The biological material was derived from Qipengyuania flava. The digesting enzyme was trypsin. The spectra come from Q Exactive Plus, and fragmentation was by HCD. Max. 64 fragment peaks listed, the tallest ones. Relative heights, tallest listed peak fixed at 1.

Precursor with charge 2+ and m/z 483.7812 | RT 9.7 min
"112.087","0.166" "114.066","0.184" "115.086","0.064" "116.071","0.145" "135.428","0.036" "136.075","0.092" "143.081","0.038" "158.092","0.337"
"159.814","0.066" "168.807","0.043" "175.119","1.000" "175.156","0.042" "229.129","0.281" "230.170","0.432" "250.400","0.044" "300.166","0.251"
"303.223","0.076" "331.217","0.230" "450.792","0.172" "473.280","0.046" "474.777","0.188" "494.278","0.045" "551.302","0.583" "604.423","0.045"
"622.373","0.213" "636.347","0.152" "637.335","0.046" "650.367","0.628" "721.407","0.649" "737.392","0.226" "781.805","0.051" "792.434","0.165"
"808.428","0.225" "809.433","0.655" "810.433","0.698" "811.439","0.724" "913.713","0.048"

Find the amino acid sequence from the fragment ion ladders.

Taking the precursor at m/z 483.7812 with its charge of 2+, we get a neutral mass of 965.548 Da.

The y series is read from the C-terminus and starts from water plus a proton (19.018):
y1 175.119: +156.101 = R
y? 473.280: +298.161 = residues not identified by this step
y? 636.347: +163.067 = Y
Step from the final y ion to the whole peptide (MH+): 330.21 = T with the terminal +229.16

b-ion ladder, read starting at the N-terminus, from a single proton (1.007):
b1 331.217: +330.210 = T with the terminal +229.16
b2 494.278: +163.061 = Y
b3 551.302: +57.024 = G
b4 650.367: +99.065 = V
b5 721.407: +71.040 = A
b6 792.434: +71.027 = A
From the last b ion to the whole peptide (MH+ - H2O): 156.11 = R

The matched peptide reads [TMT6plex]-TYGVAAR and has a calculated mass of 965.550 Da.

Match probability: 0.99
Peaks accounted for: R-17 immonium at 112.087 | internal AA-28 at 115.086 | Y immonium at 136.075 | internal AA at 143.081 | y1-17 at 158.092 | y1 at 175.119 | y2-17 at 229.129 | cleaved tag at 230.170 | y3-17 at 300.166 | a1 at 303.223 | b1 at 331.217 | y5 at 473.280 | precursor-18^2 at 474.777 | b2 at 494.278 | b3 at 551.302 | a4 at 622.373 | y6 at 636.347 | b4 at 650.367 | b5 at 721.407 | b6 at 792.434